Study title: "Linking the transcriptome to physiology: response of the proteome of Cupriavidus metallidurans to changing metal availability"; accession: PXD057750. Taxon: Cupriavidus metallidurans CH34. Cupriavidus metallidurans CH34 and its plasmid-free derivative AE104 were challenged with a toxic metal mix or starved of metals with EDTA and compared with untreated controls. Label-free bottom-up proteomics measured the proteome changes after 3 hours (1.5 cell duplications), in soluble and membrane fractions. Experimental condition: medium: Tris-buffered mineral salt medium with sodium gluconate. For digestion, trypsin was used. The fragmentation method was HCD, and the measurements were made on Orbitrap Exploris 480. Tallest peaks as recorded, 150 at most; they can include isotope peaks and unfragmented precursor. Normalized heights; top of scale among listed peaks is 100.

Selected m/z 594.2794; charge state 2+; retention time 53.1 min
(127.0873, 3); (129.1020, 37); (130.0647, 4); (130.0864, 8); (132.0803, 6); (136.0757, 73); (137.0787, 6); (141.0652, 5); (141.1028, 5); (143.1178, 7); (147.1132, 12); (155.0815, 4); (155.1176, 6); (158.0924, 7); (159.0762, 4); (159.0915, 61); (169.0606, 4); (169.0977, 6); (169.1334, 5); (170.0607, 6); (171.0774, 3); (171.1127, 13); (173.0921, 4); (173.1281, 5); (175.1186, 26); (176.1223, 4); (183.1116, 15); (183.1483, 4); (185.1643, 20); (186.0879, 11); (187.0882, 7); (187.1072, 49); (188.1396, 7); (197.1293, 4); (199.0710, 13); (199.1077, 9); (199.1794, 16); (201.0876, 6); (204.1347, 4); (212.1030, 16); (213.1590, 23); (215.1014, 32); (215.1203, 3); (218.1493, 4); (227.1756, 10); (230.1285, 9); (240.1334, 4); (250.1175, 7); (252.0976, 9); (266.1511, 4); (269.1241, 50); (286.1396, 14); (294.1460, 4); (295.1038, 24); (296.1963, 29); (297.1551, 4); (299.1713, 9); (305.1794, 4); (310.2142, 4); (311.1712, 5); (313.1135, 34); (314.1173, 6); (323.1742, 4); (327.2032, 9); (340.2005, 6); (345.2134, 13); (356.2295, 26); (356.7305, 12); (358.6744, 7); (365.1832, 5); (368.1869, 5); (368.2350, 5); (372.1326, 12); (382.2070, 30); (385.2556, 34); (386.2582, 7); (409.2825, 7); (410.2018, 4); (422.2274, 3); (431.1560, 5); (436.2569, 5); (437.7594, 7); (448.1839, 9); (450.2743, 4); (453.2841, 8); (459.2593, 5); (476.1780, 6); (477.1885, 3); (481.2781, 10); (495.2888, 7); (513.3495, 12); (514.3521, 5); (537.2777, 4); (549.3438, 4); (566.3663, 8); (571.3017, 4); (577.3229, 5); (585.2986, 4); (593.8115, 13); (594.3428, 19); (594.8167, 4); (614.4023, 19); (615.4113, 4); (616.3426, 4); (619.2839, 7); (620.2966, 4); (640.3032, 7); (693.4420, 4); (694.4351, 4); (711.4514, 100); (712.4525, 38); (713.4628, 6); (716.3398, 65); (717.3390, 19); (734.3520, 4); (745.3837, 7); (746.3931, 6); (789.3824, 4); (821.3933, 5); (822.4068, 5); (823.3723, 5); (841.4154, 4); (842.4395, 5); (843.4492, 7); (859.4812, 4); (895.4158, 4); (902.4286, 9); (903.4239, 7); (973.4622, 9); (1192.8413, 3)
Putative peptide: DVAWPC[Carbamidomethyl]NPTK (confidence 0.99)
Modified residues: carbamidomethylation on C6
Formula: C52H78N14O16S
Theoretical neutral mass: 1186.5441 Da
Precursor mass error: +0.1 ppm
Intensity explained: 25%
From protein: Phosphoenolpyruvate carboxykinase [GTP] (pckG, Q1LHC7)
Residues: 197-206
Protein's organism: Cupriavidus metallidurans
Marked peaks:
* 716.3398 = y6
* 159.0915 = imm W
* 187.1072 = a2
* 129.1020 = y1-18
* 215.1014 = b2
* 717.3390 = y6 isotope
* 286.1396 = b3
* 345.2134 = y3
* 372.1326 = internal-PC[Carbamidomethyl]N
* 147.1132 = y1
* 327.2032 = y3-18
* 902.4286 = y7
* 973.4622 = y8
* 130.0864 = y1-17
* 619.2839 = y5
* 903.4239 = y7 isotope
* 358.6744 = y6^2
* 459.2593 = y4